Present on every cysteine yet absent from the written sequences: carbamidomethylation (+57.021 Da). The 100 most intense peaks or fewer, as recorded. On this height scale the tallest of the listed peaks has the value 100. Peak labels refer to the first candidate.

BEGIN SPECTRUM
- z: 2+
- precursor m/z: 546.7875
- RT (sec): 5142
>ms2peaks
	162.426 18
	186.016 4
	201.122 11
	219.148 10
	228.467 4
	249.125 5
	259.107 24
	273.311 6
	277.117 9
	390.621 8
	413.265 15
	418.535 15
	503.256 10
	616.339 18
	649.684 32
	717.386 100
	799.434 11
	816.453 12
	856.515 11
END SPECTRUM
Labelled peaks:
  503.256 y(5)
  616.339 y(6) +L
  717.386 y(7) +T
  816.453 y(8) +V
  277.117 b(2) +[Acetyl]-SF
  201.122 y(2)-NH3
  799.434 y(8)-NH3
  259.107 b(2)-H2O
  249.125 a(2)
Assignment: [Acetyl]-SFVTLNNGAK - good, 90%
Chemical formula: C48H77N13O16
Calculated mass: 1091.5611 Da
Precursor mass error: -0.6 ppm
Bond coverage: 4 of 9
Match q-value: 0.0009
Neutral mass: 1091.560 Da

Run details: The sample was prepared from Carassius carassius. Experimental condition: material: brain; extract: phosphopeptides (TiO2 enrichment). The protease here was trypsin. Tandem mass spectra were obtained on Q Exactive.